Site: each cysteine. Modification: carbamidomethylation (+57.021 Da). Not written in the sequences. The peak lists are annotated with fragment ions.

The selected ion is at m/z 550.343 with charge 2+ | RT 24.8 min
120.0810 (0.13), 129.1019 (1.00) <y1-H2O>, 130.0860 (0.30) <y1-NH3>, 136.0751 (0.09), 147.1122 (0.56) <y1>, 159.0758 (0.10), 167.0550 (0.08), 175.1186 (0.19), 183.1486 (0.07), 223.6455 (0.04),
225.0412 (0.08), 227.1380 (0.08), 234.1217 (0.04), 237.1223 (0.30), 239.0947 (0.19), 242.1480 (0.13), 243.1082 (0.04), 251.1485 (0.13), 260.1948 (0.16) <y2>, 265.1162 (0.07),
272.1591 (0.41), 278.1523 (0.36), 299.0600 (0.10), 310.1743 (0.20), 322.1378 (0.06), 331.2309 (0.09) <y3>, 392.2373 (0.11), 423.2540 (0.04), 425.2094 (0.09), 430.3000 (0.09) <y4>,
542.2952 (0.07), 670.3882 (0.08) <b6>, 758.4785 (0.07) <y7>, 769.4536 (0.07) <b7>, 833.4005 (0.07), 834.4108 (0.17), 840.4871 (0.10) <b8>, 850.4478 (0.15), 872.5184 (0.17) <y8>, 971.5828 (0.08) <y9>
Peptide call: KVNQTVVALK, probability 0.99
Mods: none; Matched intensity: 44%; Cleavages seen: 7 of 9; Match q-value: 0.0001; Protein: Ribonuclease H2 subunit B (Rnaseh2b, Q80ZV0); Measured neutral mass: 1098.671 Da

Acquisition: Taxon: Mus musculus. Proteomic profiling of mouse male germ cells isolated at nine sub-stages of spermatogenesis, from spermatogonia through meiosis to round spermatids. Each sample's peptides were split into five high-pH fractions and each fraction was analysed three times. The sample: material: male germ cells; fraction: fraction 5. Peptides were generated by digestion with trypsin. Which instrument and fragmentation? Q Exactive HF and HCD.